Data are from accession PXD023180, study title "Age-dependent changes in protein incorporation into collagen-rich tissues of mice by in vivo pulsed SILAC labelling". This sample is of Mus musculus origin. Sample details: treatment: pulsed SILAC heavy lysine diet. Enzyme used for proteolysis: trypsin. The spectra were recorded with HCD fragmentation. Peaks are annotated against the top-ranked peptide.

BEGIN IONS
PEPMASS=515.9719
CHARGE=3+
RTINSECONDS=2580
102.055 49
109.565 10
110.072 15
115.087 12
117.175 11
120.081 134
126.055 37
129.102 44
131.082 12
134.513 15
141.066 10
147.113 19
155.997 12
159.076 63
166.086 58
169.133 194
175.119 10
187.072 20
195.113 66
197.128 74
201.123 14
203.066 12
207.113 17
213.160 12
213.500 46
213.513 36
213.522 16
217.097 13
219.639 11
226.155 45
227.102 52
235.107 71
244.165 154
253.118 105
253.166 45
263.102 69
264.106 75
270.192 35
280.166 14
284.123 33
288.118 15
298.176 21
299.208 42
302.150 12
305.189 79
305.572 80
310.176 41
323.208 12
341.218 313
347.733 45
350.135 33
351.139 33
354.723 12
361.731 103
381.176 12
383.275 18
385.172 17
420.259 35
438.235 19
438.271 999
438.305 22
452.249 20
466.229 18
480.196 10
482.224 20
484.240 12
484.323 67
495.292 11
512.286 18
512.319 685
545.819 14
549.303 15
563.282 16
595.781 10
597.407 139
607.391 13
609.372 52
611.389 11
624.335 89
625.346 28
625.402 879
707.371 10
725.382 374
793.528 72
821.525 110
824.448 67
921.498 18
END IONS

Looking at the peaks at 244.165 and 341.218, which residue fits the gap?
The gap equals 97.053 and corresponds to proline (P), which has a residue mass of 97.053.

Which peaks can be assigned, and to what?
147.113 y1 +K
244.165 y2 +P
341.218 y3 +P
438.271 y4 +P
219.639 y4++
624.335 y6 +GE
725.382 y7 +T
824.448 y8 +V
921.498 y9 +P
270.192 b2 +LR
383.275 b3 +L
512.319 b4 +E
625.402 b5 +I
361.731 b6++ +P
821.525 b7 +V
129.102 y1-H2O
226.155 y2-H2O
323.208 y3-H2O
420.259 y4-H2O
549.303 y5-H2O
707.371 y7-H2O
452.249 y9-H2O++
253.166 b2-NH3
495.292 b4-NH3
607.391 b5-H2O
545.819 b10-H2O++
484.323 a4
597.407 a5
793.528 a7
131.082 internal TG-CO
141.066 internal TG-H2O
159.076 internal TG
169.133 internal PV-CO
187.072 internal GE
195.113 internal PP
197.128 internal PV
201.123 internal VT
227.102 internal EP
280.166 internal PVT-H2O
284.123 internal GEP
288.118 internal TGE
298.176 internal PVT
381.176 internal GEPP
385.172 internal TGEP
484.240 internal PVTGE
102.055 immonium E

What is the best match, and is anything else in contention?
LRLEIPVTGEPPPK (99%)

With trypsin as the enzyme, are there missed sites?
Uncut after R2; total 1.